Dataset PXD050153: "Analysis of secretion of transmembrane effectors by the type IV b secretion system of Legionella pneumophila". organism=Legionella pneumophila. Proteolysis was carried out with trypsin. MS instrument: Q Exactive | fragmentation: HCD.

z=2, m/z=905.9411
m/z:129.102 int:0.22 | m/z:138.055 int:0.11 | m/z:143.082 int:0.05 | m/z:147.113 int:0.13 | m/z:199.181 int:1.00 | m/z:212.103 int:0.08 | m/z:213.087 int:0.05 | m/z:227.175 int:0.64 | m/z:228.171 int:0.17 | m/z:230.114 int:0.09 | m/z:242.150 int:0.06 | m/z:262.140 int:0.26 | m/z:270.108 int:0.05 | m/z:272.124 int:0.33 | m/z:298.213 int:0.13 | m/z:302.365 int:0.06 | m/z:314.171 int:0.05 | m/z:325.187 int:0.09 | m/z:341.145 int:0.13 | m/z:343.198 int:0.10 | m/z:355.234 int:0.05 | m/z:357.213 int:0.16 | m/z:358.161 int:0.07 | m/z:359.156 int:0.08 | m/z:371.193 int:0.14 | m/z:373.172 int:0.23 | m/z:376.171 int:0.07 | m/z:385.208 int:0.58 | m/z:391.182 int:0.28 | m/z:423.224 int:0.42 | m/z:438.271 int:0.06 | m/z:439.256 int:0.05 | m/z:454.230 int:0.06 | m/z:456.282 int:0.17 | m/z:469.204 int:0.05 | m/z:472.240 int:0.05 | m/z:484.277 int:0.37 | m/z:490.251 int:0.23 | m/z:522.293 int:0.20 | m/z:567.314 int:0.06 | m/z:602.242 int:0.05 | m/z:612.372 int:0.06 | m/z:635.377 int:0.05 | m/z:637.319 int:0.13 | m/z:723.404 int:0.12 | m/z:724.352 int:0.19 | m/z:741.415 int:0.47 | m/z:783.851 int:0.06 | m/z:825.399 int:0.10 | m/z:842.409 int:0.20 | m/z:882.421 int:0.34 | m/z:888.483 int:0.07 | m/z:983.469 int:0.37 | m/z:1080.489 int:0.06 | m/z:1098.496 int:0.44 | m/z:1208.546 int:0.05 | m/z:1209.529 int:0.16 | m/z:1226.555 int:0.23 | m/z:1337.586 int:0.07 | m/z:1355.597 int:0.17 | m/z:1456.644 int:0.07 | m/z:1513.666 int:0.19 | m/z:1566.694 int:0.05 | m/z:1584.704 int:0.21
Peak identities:
129.102: y1-18
147.113: y1
199.181: a2
212.103: int(AGT-18)
227.175: b2
230.114: int(AGT)
242.150: int(IAG)
262.140: y2
298.213: b3
341.145: int(TEQ-18)
343.198: int(IAGT)
355.234: b4
359.156: int(TEQ)
373.172: y3-18
391.182: y3
438.271: b5-18
456.282: b5
472.240: y4-18
490.251: y4
567.314: b6-18
637.319: y5
724.352: y6
783.851: y15-18^2
825.399: y7
882.421: y8
983.469: y9
1080.489: y10-18
1098.496: y10
1208.546: y11-18
1209.529: y11-17
1226.555: y11
1337.586: y12-18
1355.597: y12
1456.644: y13
1513.666: y14
1566.694: y15-18
1584.704: y15
Ranking: {"LIAGTEQDTGTSFVEDK": "99%"}
Modified residues: none; Calculated mass: 1809.8632 Da; Precursor error: +2.4 ppm; Intensity explained: 63%; Cleavages seen: 15 of 16; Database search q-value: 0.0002; Peptide ends: one end was not made by the enzyme